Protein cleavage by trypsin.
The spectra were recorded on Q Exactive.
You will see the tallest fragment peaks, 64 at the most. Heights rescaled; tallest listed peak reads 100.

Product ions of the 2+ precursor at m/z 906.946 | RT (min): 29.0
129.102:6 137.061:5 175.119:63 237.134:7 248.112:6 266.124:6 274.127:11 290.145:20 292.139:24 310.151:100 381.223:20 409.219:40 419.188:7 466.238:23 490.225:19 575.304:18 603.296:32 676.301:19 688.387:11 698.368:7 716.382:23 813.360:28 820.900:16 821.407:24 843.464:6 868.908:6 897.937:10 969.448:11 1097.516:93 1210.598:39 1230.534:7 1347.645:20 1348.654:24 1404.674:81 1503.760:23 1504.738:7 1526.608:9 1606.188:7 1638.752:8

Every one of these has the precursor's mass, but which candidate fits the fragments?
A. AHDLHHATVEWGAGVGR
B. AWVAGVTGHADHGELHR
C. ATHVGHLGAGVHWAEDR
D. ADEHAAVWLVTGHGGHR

C fits best. Totals of matched b and y ions: 2 for A, 2 for B, 19 for C and 2 for D.

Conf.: 99%
Fragment matches: y1 175.12, int. HV 237.13, y2 290.15, b3-H2O 292.14, b3 310.15, a4 381.22, b4 409.22, y3 419.19, b5 466.24, y4 490.23, a6 575.30, b6 603.30, y5 676.30, a7 688.39, b7-H2O 698.37, b7 716.38, y6 813.36, y15^2 820.90, y15^2 13C 821.41, p-H2O^2 897.94, y8 969.45, y10 1097.52, y11 1210.60, y12 1347.65, y12 13C 1348.65, y13 1404.67, y14 1503.76, b16 1638.75